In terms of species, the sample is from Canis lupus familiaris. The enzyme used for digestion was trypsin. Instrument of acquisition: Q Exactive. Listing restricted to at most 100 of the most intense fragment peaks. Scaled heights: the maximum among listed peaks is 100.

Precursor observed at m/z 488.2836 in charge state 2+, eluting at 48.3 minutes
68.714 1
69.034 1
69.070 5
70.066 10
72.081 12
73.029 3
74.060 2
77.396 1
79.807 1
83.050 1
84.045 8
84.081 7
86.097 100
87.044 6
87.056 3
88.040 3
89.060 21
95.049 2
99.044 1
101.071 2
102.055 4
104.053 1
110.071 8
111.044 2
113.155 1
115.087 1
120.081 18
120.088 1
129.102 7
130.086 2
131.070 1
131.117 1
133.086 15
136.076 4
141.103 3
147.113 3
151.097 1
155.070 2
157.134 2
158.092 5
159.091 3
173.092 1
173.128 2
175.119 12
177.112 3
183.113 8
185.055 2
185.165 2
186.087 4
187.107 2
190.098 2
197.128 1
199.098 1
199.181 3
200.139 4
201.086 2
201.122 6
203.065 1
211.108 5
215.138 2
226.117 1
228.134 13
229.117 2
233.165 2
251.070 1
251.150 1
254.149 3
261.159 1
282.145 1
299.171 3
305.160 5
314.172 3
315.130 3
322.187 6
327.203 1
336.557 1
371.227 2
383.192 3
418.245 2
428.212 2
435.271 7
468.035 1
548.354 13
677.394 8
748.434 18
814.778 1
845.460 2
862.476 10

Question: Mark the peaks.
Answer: 175.119 y1 +R, 322.187 y2 +F, 435.271 y3 +L, 548.354 y4 +L, 677.394 y5 +E, 748.434 y6 +A, 862.476 y7 +N, 228.134 b2 +IN, 299.171 b3 +A, 428.212 b4 +E, 158.092 y1-NH3, 305.160 y2-NH3, 418.245 y3-NH3, 211.108 b2-NH3, 282.145 b3-NH3, 200.139 a2, 173.092 internal-AE-CO, 186.087 internal-NA, 201.086 internal-AE, 233.165 internal-LF-CO, 261.159 internal-LF, 314.172 internal-AEL, 315.130 internal-NAE, 84.045 imm E-H2O, 86.097 imm L/I, 87.056 imm N, 102.055 imm E, 120.081 imm F

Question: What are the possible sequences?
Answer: INAELLFR (very strong)

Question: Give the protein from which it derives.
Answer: MORC family CW-type zinc finger 3 (MORC3, A0A8C0T7S3), residues 485 to 492.